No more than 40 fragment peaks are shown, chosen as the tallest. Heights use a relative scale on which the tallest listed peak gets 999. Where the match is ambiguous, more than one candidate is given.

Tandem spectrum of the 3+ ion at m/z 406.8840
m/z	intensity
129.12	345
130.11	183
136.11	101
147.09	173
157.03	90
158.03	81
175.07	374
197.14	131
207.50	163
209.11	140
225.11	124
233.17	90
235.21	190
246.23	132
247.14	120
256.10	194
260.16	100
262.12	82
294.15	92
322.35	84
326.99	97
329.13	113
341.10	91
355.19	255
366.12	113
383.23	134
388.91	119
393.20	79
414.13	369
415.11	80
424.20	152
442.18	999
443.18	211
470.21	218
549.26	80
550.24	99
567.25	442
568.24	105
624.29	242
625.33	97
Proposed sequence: [-17.0265]-QSRSPLPSHAR [0.99]
Formula: C51H83N19O16
Precursor error: +3.0 ppm
Matched intensity: 43%
From protein: Myelin basic protein (Mbp, P02688)
Peak labels:
y1: 175.07
y2: 246.23
y3: 383.23
y4: 470.21
y5: 567.25
b3: 355.19
b4: 442.18
y9(3+) or y6(2+): 341.10
y3-NH3 or b7-H2O(2+): 366.12
b4+i: 443.18
y5+i: 568.24

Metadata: Derived from Rattus norvegicus. Ventral tegmental area tissue was lysed in RIPA buffer; 100 µg protein was run on SDS-PAGE, each lane cut into 7 slices, in-gel trypsin digested and C18 desalted. NanoLC-ESI-MS/MS in positive mode on an Orbitrap Fusion Lumos; label-free quantification in Progenesis QI. Sample details: strain: Sprague Dawley; material: ventral tegmental area tissue; extract: RIPA lysate, SDS-PAGE in-gel trypsin digest. The measurements were made on Orbitrap Fusion Lumos. Low-resolution MS/MS; allow 0.5 m/z on fragment masses.